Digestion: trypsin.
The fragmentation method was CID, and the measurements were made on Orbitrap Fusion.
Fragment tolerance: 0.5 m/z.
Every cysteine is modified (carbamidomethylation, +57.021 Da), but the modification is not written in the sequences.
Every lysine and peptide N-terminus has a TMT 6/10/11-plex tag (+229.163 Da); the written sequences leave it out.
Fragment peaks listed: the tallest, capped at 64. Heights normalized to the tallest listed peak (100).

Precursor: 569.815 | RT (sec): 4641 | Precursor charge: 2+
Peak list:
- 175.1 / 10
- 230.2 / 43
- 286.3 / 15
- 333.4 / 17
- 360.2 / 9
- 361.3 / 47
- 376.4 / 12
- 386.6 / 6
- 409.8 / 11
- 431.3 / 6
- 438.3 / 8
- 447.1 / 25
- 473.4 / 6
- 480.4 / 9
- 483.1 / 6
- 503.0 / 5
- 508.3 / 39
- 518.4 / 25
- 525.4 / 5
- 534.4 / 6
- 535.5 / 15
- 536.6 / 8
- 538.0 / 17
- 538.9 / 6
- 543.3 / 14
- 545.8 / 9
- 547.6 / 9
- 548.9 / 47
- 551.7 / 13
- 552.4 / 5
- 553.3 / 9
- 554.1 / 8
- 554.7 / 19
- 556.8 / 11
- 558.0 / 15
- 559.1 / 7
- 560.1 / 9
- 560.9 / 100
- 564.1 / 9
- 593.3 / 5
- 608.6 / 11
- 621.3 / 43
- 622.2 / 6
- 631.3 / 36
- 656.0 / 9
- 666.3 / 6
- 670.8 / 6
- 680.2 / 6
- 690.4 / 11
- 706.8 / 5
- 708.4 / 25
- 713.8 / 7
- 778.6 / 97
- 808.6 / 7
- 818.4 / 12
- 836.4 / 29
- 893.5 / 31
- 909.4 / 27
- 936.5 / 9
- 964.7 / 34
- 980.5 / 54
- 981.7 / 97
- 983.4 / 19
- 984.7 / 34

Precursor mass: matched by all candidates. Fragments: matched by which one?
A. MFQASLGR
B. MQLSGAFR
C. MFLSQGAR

Result: C, MFLSQGAR. Matched fragment ions of the b and y series: 7 for A, 4 for B and 12 for C.

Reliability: 0.99
Identified fragments: y1 (175.1), a1 (333.4), b1 (361.3), y4 (431.3), a2 (480.4), b2 (508.3), y5 (518.4), parent-H2O++ (560.9), a3 (593.3), b3 (621.3), b3 isotope (622.2), y6 (631.3), b4-H2O (690.4), b4 (708.4), y7 (778.6), a5 (808.6), b5-H2O (818.4), b5 (836.4), b6 (893.5), b7 (964.7)